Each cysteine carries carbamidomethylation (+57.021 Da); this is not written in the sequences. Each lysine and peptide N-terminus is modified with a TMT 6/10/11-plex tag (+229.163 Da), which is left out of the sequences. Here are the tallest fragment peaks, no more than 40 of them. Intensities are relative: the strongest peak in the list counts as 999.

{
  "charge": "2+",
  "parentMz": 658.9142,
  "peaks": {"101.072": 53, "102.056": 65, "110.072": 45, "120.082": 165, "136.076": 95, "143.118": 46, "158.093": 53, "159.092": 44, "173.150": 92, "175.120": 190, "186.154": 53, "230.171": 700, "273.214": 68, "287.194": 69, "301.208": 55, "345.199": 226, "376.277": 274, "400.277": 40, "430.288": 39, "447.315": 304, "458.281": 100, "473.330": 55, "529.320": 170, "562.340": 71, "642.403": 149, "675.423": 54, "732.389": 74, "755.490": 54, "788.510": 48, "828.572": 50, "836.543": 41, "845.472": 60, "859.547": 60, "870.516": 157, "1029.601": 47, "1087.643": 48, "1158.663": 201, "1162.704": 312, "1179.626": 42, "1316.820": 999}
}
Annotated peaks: 230.171 whole tag, 345.199 b1, 376.277 y1, 430.288 a2, 447.315 y2, 458.281 b2, 529.320 b3, 562.340 y3, 642.403 b4, 675.423 y4, 755.490 b5, 788.510 y5, 859.547 y6, 870.516 b6, 1316.820 precursor
Possible peptides:
  DIALLDAK [secure, 99%]
Modifications: only the fixed ones
Precursor error: +1.6 ppm
Backbone bonds with an ion: 7 of 7
Protein match: Iron-sulfur cluster carrier protein (mrp, Q0K7K2)
Protein positions: 241-248
Protein's organism: Cupriavidus necator
Observed mass: 1315.814 Da
Termini: one end was not made by the enzyme

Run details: Species sampled: Cupriavidus necator H16. Recorded for this sample: strain: H16; material: cells. The peptides come from proteins digested with trypsin. MS used: Q Exactive. Multiply charged fragments may be listed at their singly charged m/z, since the data were charge-deconvoluted.